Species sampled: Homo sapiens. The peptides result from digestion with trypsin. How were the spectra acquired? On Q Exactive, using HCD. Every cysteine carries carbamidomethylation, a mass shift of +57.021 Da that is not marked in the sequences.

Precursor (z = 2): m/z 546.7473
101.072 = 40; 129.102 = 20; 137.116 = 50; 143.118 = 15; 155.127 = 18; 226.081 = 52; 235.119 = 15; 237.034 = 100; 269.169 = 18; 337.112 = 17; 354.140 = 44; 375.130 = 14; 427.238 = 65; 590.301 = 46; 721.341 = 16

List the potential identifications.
{"ENQMYGTNK(+8.01)": "99%"}

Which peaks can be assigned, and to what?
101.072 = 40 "Imm-Q"; 129.102 = 20 "none"; 137.116 = 50 "y(1)-H2O"; 143.118 = 15 "none"; 155.127 = 18 "y(1)"; 226.081 = 52 "b(2)-H2O"; 235.119 = 15 "none"; 237.034 = 100 "none"; 269.169 = 18 "y(2)"; 337.112 = 17 "none"; 354.140 = 44 "b(3)-H2O"; 375.130 = 14 "none"; 427.238 = 65 "y(4)"; 590.301 = 46 "y(5)"; 721.341 = 16 "y(6)"

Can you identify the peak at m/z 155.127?
m/z 155.127 is due to y(1), that is, the last residue (K), charge 1+.

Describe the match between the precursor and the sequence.
Calculation gives m/z 546.7471, hence an error of +0.3 ppm.

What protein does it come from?
Kinesin-like protein KIF23 (KIF23, Q02241), residues 376 to 384.